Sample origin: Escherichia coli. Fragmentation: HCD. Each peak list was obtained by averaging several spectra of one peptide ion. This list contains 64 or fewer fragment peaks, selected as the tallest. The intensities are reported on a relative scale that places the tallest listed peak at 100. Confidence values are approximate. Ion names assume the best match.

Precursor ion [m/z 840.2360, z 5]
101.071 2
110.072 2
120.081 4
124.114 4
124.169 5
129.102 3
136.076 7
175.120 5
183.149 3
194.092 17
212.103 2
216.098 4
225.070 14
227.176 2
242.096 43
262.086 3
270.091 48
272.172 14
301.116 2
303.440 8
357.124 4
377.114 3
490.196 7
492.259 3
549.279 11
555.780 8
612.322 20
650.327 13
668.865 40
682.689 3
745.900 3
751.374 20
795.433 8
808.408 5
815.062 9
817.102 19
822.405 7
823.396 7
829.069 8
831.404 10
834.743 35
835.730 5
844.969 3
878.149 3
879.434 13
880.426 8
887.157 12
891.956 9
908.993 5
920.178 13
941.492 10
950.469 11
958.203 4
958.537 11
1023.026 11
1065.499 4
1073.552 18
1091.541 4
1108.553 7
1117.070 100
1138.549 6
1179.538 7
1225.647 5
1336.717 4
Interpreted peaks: 101.07 (immonium Q) | 110.07 (immonium H) | 136.08 (immonium Y) | 175.12 (y1+) | 216.10 (int(TGG)) | 272.17 (y2+) | 301.12 (int(NDA)) | 377.11 (int(M(ox)ND)) | 490.20 (int(LM(ox)ND)) | 492.26 (y4+) | 549.28 (y5+) | 555.78 (b10++) | 612.32 (b11++) | 650.33 (y6+) | 668.87 (b12++) | 745.90 (b14++) | 751.37 (y7+) | 795.43 (b15++) | 817.10 (b23+++) | 844.97 (b16++) | 879.43 (y8+) | 880.43 (y8+ iso1) | 887.16 (b25+++) | 908.99 (b17++) | 920.18 (b26+++) | 950.47 (y9+) | 958.54 (b18++) | 1065.50 (y10+) | 1179.54 (y11+) | 1336.72 (b12+)
Peptide: TTDRELLSHGLLPGVVQVPHNGQPIVLM(ox)NDAQTTGGYPR [99%]
Calculated monoisotopic mass: 4196.1437 Da
Intensity explained: 40%
Order taken from the database: T1-G10, P13-G14, P19-Q23, P24-I25, L27-M28, G36-Y37